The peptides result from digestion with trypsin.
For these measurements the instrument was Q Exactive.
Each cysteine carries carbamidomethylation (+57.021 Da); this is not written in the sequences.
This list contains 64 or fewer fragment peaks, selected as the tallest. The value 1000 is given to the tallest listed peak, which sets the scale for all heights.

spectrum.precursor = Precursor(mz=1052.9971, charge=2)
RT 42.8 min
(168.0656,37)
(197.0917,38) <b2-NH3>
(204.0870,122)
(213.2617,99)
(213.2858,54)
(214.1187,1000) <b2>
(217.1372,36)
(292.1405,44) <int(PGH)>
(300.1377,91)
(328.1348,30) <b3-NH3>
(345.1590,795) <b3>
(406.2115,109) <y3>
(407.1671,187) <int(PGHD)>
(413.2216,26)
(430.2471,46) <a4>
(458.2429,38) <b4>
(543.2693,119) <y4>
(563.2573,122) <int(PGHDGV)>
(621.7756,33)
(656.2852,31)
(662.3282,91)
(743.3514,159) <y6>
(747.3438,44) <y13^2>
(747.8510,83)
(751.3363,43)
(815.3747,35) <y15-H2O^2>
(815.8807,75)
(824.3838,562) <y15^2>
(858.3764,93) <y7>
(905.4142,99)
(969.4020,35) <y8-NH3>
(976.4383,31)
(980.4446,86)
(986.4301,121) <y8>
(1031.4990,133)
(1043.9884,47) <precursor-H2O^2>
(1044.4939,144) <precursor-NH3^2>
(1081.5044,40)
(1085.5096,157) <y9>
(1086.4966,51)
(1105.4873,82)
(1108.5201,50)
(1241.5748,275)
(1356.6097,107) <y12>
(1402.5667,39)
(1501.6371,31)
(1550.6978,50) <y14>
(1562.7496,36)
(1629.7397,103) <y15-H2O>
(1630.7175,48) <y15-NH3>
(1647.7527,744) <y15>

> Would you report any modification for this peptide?
No, none.

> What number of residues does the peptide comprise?
The peptide is 19 residues long.

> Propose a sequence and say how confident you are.
VNMIPGHDGVVQDAEHCVK
Est. probability: 99%
Next best: -